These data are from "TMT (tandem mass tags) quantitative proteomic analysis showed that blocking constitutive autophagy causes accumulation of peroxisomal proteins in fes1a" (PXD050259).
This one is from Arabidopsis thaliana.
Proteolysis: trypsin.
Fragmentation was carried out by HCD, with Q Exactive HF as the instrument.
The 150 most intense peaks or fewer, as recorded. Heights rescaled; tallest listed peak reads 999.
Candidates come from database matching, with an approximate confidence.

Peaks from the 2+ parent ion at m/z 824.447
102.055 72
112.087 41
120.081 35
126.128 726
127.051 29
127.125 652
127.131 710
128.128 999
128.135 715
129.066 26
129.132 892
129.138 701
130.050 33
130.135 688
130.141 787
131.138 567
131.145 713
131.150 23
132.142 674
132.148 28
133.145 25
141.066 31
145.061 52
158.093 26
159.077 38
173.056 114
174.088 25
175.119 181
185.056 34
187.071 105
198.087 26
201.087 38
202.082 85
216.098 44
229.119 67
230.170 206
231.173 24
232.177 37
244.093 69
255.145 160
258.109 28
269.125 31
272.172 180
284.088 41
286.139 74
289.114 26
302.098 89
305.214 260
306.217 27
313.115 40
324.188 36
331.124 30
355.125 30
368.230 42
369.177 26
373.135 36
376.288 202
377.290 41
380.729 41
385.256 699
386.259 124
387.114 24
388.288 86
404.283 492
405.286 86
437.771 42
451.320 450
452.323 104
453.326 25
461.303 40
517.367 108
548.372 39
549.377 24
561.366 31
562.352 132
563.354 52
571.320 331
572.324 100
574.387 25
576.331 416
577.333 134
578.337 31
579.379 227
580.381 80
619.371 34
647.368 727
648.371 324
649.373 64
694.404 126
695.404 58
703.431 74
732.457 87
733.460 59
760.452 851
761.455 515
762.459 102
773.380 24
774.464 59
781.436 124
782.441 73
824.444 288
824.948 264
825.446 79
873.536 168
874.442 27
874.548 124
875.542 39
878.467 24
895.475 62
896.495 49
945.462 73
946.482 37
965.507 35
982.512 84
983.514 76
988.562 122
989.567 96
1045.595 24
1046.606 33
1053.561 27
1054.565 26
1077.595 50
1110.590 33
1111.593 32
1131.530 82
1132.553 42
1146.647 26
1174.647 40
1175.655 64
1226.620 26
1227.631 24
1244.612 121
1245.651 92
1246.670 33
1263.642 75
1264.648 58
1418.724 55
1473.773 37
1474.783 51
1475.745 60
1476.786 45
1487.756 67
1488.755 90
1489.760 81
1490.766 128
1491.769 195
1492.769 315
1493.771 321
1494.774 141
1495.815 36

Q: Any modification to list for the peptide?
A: Yes: a TMTpro tag on the N-terminus.

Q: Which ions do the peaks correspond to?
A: y_1 175.119; y_2 272.172; y_3 385.256; y_5 571.320; y_7 773.380; y_9 945.462; y_11 1131.530; y_12 1244.612; b_1 404.283; b_2 517.367; b_3 574.387; b_4 703.431; b_5 774.464; b_10 1263.642; b_12 1473.773; y_1-NH3 158.093; y_2-NH3 255.145; y_3-NH3 368.230; a_1 376.288; p++ 824.444; GEA internal 258.109; DAD internal 302.098; immonium E 102.055; immonium R-NH3 112.087; cleaved tag 305.214; reporter 126.128; reporter 127.125; reporter 127.131; reporter 128.128; reporter 128.135; reporter 129.132; reporter 129.138; reporter 130.135; reporter 130.141; reporter 131.138; reporter 131.145; reporter 131.150; reporter 132.142; reporter 132.148; reporter 133.145; cleaved tag M+1 306.217; a_1 M+1 377.290; y_3 M+1 386.259; b_1 M+1 405.286; y_5 M+1 572.324; p++ M+1 824.948; p++ M+2 825.446; b_10 M+1 1264.648; b_12 M+1 1474.783

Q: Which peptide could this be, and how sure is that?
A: (tmtpro)-VLGEATSDADLPR, probability 99%

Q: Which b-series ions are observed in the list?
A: b1, b2, b3, b4, b5, b10 and b12.